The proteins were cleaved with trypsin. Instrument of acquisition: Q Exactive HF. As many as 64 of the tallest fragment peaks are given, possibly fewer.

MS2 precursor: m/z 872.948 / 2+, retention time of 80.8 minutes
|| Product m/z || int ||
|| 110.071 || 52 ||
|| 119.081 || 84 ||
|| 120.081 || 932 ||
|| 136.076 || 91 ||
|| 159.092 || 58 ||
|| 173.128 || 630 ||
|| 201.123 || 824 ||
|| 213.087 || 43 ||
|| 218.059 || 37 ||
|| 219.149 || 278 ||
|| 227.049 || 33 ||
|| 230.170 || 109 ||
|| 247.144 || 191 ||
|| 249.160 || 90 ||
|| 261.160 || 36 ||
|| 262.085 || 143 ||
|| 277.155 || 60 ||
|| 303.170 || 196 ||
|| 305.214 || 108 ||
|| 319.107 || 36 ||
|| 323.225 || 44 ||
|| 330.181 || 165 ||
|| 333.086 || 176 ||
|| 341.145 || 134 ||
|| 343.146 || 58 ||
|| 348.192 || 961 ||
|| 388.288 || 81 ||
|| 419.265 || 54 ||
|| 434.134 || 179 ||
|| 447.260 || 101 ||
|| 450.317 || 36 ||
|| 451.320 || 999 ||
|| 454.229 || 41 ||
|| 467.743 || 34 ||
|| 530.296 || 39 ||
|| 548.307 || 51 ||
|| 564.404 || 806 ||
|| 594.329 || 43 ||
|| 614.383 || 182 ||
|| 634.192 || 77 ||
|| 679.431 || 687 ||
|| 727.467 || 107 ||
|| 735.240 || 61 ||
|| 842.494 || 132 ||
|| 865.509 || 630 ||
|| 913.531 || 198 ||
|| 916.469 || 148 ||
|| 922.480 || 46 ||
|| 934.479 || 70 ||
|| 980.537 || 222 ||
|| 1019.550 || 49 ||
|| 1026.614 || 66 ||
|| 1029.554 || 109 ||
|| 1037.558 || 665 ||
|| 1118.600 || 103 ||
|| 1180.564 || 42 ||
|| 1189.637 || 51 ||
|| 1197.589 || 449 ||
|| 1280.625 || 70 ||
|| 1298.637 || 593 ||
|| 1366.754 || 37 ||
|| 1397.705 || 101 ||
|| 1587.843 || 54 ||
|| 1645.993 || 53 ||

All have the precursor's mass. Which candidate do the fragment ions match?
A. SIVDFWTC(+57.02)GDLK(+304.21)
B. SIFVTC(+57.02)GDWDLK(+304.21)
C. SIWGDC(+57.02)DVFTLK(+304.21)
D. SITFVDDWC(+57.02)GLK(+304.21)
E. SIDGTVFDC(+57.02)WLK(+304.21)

SIFVTC(+57.02)GDWDLK(+304.21), option B. Matched ions (b and y): 4 for A, 13 for B, 4 for C, 5 for D and 3 for E.

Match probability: 99%
Annotation: 451.32: y1+; 348.19: b3+; 120.08: imm F; 201.12: b2+; 564.40: y2+; 679.43: y3+; 1037.56: y6+; 173.13: a2+; 865.51: y4+; 1298.64: y8+; 1197.59: y7+; 219.15: FV-CO internal; 980.54: y5+; 247.14: FV internal; 434.13: TC(+57.02)GD internal; 333.09: C(+57.02)GD internal; 330.18: b3-H2O+; 262.09: TC(+57.02) internal; 305.21: tag ion; 1397.71: y9+; 447.26: b4+; 1280.63: y8-H2O+; 159.09: imm W; 419.27: a4+; 548.31: b5+; 1019.55: y6-H2O+; 1180.56: y7-NH3+; 530.30: b5-H2O+; 218.06: C(+57.02)G internal; 261.16: IF internal; 319.11: TC(+57.02)G internal